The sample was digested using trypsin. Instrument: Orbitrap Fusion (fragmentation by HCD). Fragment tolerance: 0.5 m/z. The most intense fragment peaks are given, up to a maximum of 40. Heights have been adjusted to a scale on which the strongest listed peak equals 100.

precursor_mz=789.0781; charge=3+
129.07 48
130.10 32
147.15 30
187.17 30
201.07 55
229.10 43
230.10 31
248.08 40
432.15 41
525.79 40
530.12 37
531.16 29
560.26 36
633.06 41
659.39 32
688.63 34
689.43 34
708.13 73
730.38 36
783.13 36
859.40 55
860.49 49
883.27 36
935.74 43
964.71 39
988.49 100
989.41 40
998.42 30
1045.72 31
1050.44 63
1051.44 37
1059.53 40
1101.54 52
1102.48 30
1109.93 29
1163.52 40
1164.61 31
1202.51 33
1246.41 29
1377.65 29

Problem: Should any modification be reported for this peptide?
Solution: The answer is no.

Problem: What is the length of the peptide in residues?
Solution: Length: 21 residues.

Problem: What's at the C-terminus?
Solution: Lysine, written K.

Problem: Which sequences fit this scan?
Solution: GADLRYNMELTLEEAVRGVTK
Match confidence: 99%

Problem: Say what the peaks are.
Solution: 147.15 is y1, 248.08 is y2, 560.26 is y5, 659.39 is y6, 730.38 is y7, 859.40 is y8, 988.49 is y9, 1101.54 is y10, 1202.51 is y11, 708.13 is y18^3+, 1050.44 is b9, 1163.52 is b10, 633.06 is b11^2+, 1377.65 is b12, 1059.53 is b19^2+, 1246.41 is b11-H2O, 129.07 is b2 or y1-H2O, 1109.93 is b20^2+ or y19-H2O^2+, 783.13 is prec-H2O^3+, 989.41 is y9 M+1, 1051.44 is b9 M+1, 1102.48 is y10 M+1, 1164.61 is b10 M+1